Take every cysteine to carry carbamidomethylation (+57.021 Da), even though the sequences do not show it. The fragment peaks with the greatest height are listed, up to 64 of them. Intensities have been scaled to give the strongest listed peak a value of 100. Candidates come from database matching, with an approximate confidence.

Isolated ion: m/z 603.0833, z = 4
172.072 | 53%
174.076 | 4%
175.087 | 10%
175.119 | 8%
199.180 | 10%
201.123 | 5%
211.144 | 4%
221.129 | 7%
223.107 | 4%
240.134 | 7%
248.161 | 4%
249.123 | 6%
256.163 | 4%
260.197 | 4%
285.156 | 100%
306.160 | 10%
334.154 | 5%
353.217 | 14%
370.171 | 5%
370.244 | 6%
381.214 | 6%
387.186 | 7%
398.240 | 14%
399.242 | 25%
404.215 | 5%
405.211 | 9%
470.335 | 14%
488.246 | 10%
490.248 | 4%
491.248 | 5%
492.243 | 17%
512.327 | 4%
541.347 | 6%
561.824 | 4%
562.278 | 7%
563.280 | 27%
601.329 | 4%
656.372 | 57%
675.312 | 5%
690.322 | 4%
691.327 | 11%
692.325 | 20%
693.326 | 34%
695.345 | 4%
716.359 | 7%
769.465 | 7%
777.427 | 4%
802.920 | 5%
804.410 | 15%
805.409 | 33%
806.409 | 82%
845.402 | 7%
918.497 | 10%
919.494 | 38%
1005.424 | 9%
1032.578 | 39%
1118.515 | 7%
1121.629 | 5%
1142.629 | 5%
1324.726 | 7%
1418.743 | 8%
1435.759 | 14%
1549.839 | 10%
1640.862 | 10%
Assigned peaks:
260.20	y2 +LK
470.34	y4 +PL
1324.73	y11
777.43	y13(2+) +TQ
1640.86	y14 +S
541.35	b5
656.37	b6 +D
769.47	b7 +L
1435.76	y12-NH3
Likeliest peptide: RLISADLSTQDLENHFVPLLK
Reliability: strong, 85%
Bonds covered: 7 of 20
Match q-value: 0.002
Protein: Phosphatase PP2A regulatory subunit A/Splicing factor 3B subunit 1-like HEAT repeat domain-containing protein (NEMVEDRAFT_v1g237453, A7SRI7)
Location: 113-133
Organism: Nematostella vectensis
Residues whose order the peaks leave open: R1-A5, T9-Q10, D11-V17, P18-L19, L20-K21

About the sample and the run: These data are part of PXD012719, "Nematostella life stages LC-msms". Sample from Nematostella vectensis. Enzyme: trypsin. Acquisition instrument: Q Exactive. Where isotope peaks gave a fragment's charge, it was converted to its singly charged m/z.